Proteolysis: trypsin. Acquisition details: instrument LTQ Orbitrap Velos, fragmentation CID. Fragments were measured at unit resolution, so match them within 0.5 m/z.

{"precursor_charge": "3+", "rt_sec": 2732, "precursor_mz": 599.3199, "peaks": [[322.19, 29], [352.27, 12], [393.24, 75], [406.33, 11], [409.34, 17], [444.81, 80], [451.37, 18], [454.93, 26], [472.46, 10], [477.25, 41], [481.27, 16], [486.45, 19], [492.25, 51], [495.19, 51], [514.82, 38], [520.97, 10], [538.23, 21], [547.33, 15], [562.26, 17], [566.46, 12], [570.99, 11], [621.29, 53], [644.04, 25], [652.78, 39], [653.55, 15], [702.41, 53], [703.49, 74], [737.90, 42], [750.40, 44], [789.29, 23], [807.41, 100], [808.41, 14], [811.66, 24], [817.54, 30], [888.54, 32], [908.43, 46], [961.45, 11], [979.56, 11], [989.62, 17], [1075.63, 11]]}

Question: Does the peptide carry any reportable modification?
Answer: Yes, it carries an iTRAQ 8-plex tag on the N-terminus and oxidation on M13.

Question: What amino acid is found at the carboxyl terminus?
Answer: Arginine, R.

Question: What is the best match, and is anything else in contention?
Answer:
1) (itraq8)-TALINATGEEVAM(ox)R	0.99

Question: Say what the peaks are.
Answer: 322.19 -> y2 +M(ox)R | 393.24 -> y3 +A | 492.25 -> y4 +V | 621.29 -> y5 +E | 750.40 -> y6 +E | 807.41 -> y7 +G | 908.43 -> y8 +T | 454.93 -> y8(2+) | 979.56 -> y9 +A | 547.33 -> y10(2+) +N | 406.33 -> b1 +(itraq8)-T | 477.25 -> b2 +A | 703.49 -> b4 +LI | 352.27 -> b4(2+) | 817.54 -> b5 +N | 409.34 -> b5(2+) | 888.54 -> b6 +A | 989.62 -> b7 +T | 495.19 -> b7(2+) | 652.78 -> b10(2+) +GEE | 702.41 -> b11(2+) +V | 737.90 -> b12(2+) +A | 811.66 -> b13(2+) +M(ox) | 961.45 -> y9-H2O | 481.27 -> y9-H2O(2+) | 538.23 -> y10-H2O(2+) | 486.45 -> b7-H2O(2+) | 514.82 -> b8-H2O(2+) | 644.04 -> b10-H2O(2+) | 808.41 -> y7 13C

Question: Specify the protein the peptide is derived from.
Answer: Prelamin-A/C (Lmna, P48679, Rattus norvegicus), residues 528 to 541 (not unique: other genes encoding it, 1).

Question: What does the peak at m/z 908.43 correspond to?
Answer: It is y8 at m/z 908.43: the last 8 residues (TGEEVAMR), charge 1+.